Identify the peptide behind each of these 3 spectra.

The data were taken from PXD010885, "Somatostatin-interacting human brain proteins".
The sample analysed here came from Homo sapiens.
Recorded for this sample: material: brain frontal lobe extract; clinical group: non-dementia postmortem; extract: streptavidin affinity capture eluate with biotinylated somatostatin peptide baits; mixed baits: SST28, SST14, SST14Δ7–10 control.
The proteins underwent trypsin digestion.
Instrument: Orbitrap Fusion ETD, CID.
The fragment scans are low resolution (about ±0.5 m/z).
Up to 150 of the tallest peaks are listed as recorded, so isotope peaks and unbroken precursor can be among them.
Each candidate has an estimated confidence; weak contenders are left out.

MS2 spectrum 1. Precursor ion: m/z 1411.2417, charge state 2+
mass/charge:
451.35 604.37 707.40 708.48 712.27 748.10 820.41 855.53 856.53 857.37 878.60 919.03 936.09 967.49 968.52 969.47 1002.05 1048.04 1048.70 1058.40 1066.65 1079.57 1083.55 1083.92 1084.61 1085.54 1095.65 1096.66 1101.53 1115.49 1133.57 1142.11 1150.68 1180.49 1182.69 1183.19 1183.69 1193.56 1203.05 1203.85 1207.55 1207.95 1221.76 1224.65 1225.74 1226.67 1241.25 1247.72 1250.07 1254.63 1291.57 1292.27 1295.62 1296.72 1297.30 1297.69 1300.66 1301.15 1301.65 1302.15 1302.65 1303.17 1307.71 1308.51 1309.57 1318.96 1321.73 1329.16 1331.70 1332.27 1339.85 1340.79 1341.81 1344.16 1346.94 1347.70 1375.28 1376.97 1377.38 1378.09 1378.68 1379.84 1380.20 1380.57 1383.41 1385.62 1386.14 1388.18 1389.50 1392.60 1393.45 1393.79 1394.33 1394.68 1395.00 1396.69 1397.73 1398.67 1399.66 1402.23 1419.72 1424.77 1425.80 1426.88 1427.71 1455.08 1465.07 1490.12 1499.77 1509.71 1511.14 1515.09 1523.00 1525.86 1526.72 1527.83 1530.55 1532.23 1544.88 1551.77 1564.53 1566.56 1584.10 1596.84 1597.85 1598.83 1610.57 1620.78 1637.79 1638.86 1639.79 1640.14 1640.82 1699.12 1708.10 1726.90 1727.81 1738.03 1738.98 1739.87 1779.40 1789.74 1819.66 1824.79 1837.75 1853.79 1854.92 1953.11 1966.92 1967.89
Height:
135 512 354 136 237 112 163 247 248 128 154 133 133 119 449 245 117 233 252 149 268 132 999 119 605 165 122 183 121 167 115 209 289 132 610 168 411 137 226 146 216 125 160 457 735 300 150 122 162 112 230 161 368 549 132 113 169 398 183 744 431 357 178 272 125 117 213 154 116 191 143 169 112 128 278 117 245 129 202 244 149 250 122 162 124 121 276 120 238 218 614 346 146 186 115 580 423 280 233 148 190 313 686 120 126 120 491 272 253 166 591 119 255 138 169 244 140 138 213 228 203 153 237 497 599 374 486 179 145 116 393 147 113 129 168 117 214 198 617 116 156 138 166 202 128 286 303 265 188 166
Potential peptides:
  [+304.2054]-LGEHNIDVLEGN[+0.9840]EQ[+0.9840]FINAAK[+304.2054] (confidence 95%)
Calculated monoisotopic mass: 2820.4755 Da | Precursor mass error: -2.4 ppm | Bond coverage: 13 of 19 | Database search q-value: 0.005
Explained peaks: y1 +K[+304.2054] 451.35, y4 +NAA 707.40, y6 +FI 967.49, y7 +Q[+0.9840] 1096.66, y8 +E 1225.74, y9 +N[+0.9840] 1340.79, y10 +G 1397.73, y11 +E 1526.72, y12 +L 1639.79, y13 +V 1738.98, y15 +ID 1966.92, b3 +[+304.2054]-LGE 604.37, b5 +HN 855.53, b6 +I 968.52, b7 +D 1083.55, b8 +V 1182.69, b9 +L 1295.62, b10 +E 1424.77, b12 +GN[+0.9840] 1596.84, y7-NH3 1079.57, y11-NH3 1509.71, y5 or y12(2+) 820.41, parent-H2O(2+) 1402.23, y4+i 708.48, b6+i 969.47, y8+i 1226.67, y9+i 1341.81, y10+i 1398.67, b12+i 1597.85, y13+i 1739.87, y15+i 1967.89

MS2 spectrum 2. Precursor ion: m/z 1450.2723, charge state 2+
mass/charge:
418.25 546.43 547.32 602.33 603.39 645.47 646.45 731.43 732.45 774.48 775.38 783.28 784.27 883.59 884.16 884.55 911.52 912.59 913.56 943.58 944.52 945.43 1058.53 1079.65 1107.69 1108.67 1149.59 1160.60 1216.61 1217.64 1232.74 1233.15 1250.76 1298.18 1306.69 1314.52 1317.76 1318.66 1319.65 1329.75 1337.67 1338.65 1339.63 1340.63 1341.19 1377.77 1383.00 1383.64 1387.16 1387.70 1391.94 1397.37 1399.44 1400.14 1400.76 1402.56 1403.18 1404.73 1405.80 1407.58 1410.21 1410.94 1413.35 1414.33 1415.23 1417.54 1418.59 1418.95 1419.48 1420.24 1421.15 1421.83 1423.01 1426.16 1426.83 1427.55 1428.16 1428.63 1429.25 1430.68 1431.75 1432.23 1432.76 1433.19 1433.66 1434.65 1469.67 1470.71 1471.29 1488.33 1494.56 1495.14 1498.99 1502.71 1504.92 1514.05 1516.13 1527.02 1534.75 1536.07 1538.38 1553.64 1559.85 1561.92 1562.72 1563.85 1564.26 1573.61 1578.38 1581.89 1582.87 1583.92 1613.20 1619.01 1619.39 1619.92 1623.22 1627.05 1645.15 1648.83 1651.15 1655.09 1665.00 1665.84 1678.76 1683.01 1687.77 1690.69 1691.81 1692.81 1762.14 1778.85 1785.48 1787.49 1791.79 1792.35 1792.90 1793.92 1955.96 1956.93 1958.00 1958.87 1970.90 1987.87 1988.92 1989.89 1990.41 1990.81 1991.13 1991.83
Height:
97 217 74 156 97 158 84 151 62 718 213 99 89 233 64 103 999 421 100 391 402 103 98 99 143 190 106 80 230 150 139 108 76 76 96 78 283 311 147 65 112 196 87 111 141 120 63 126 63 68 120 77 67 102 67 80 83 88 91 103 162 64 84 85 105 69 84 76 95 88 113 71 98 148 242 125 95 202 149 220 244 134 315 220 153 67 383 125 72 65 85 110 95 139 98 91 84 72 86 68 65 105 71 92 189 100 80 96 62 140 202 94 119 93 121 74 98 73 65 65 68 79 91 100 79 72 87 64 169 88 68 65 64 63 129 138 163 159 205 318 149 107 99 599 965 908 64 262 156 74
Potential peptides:
  [+304.2054]-LQVEHPVTEMITGTDLVEWQLR picked at isotope +1 (confidence 85%)
  [+304.2054]-LQVEHPVTEMITGTDLVEWQ[+0.9840]LR (confidence 15%)
Either deamidation, or the instrument picked a heavier isotope.
Calculated monoisotopic mass: 2897.5264 Da | Bond coverage: 14 of 21 | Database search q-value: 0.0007
Explained peaks (first sequence): y4 602.33, y5 +E 731.43, y7 +LV 943.58, y8 +D 1058.53, y10 +GT 1216.61, y11 +T 1317.76, y12 +I 1430.68, y13 +M 1561.92, y15 +TE 1791.79, y17 +PV 1987.87, b1 +[+304.2054]-L 418.25, b2 +Q 546.43, b3 +V 645.47, b4 +E 774.48, b5 +H 911.52, b7 +PV 1107.69, b9 +TE 1337.67, b11 +MI 1581.89, b12 +T 1683.01, b15 +GTD 1955.96, a5 883.59, a7 1079.65, b2+i 547.32, b3+i 646.45, y5+i 732.45, b4+i 775.38, b5+i 912.59, y10+i 1217.64, y12+i 1431.75

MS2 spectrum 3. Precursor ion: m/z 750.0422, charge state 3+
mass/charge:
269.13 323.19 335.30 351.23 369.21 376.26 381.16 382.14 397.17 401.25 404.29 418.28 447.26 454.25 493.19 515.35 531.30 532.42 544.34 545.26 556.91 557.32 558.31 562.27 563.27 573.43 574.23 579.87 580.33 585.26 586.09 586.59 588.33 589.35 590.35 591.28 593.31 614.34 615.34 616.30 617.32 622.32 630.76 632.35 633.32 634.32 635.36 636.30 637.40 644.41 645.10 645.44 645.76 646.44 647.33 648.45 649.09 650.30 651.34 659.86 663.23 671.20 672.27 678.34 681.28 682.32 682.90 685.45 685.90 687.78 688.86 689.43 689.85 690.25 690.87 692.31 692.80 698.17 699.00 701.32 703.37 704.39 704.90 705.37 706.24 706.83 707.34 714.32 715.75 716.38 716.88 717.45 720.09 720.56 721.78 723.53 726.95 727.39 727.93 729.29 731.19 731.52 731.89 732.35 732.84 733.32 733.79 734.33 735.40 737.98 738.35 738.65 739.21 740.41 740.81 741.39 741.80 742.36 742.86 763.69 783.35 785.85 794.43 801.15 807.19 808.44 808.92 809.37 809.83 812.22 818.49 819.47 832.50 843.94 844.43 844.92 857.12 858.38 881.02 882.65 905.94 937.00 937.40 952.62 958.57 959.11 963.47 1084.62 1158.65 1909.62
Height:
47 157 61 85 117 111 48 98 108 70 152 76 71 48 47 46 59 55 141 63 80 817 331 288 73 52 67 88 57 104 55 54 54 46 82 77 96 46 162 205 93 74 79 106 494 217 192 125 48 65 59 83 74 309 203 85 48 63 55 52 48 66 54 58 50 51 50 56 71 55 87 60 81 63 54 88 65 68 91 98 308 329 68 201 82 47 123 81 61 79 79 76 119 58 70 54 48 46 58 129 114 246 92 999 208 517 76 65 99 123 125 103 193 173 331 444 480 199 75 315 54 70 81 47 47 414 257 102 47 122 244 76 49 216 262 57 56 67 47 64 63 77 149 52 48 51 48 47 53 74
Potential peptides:
  [+304.2054]-VWLDPNETNEIAN[+0.9840]ANSR (confidence 90%)
Calculated monoisotopic mass: 2247.1074 Da | Precursor mass error: -1.2 ppm | Bond coverage: 9 of 16 | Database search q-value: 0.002
Explained peaks: y4 447.26, y5 +N[+0.9840] 562.27, y6 +A 633.32, b1 +[+304.2054]-V 404.29, b2 +W 590.35, b3 +L 703.37, b4 +D 818.49, b7 +PNE 1158.65, b11(2+) 808.44, b12(2+) +A 844.43, b14(2+) +N[+0.9840]A 937.40, y5-H2O 544.34, y6-H2O 615.34, y6-NH3 616.30, y7-NH3 729.29, b3-H2O 685.45, y3 or a1 376.26, y5+i 563.27, y6-NH3+i 617.32, y6+i 634.32, b4+i 819.47